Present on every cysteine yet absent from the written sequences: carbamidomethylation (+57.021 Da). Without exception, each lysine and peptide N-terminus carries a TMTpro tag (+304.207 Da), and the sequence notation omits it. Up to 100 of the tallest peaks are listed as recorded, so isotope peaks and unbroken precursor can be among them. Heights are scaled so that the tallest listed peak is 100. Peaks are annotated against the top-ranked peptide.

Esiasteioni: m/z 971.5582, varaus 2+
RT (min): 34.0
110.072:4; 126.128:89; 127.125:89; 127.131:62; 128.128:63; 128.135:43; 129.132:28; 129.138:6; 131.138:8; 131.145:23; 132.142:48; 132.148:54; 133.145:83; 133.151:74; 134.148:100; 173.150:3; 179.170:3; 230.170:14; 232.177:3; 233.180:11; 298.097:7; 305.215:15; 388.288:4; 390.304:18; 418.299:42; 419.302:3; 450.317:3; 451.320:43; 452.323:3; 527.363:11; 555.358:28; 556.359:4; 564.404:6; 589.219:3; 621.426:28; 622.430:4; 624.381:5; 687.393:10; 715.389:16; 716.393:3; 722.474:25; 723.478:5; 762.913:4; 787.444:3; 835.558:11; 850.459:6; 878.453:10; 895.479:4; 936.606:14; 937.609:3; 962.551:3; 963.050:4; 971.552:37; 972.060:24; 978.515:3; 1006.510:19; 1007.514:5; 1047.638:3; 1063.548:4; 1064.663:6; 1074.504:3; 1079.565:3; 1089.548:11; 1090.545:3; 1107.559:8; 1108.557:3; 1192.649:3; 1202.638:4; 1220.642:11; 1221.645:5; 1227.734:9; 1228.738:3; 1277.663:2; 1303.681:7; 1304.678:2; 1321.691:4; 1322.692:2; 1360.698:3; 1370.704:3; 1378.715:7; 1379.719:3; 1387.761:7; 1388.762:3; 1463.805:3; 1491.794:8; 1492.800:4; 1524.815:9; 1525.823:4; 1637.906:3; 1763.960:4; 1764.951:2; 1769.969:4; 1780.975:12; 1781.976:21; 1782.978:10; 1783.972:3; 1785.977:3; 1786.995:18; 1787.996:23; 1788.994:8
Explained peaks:
ion	m/z
immonium H	110.07
reporter	126.13
reporter	127.13
reporter	127.13
reporter	128.13
reporter	128.14
reporter	129.13
reporter	129.14
reporter	131.14
reporter	131.15
reporter	132.14
reporter	132.15
reporter	133.15
reporter	133.15
reporter	134.15
int. HC	298.10
cleaved tag	305.22
a1	390.30
b1	418.30
b1 M+1	419.30
y1	451.32
y1 M+1	452.32
a2	527.36
b2	555.36
b2 M+1	556.36
y2	564.40
int. HCYQ	589.22
y3	621.43
y3 M+1	622.43
a3	687.39
b3	715.39
b3 M+1	716.39
y4	722.47
y4 M+1	723.48
y10^2+	762.91
y5	835.56
a4	850.46
b4	878.45
y6	936.61
y6 M+1	937.61
precursor-H2O^2+	962.55
precursor-NH3^2+	963.05
a5	978.52
b5	1006.51
b5 M+1	1007.51
y7-NH3	1047.64
y7	1064.66
a6	1079.57
b6-H2O	1089.55
b6-H2O M+1	1090.55
b6	1107.56
b6 M+1	1108.56
a7	1192.65
b7-H2O	1202.64
b7	1220.64
b7 M+1	1221.65
y8	1227.73
y8 M+1	1228.74
b8-H2O	1303.68
b8-H2O M+1	1304.68
b8	1321.69
b8 M+1	1322.69
b9-H2O	1360.70
b9	1378.72
b9 M+1	1379.72
y9	1387.76
y9 M+1	1388.76
a10	1463.81
b10	1491.79
b10 M+1	1492.80
y10	1524.82
y10 M+1	1525.82
Ranked matches:
- LHCYQTLTGIK, confident, 99%
Modifications: only the fixed ones; Calculated mass: 1941.1003 Da; Bonds covered: 10 of 10; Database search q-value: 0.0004; Source protein: Trafficking protein particle complex subunit 4 (TRAPPC4, Q9Y296); Location: 144-154; Precursor neutral mass: 1941.102 Da

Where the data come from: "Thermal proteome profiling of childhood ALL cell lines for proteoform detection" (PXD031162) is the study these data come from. Sample organism: Homo sapiens. Experimental condition: material: cells; health: childhood B cell precursor acute lymphoblastic leukemia; extract: soluble protein after heat treatment; fraction: 56. For digestion, trypsin was used. Fragmentation by HCD; spectra measured on Q Exactive HF.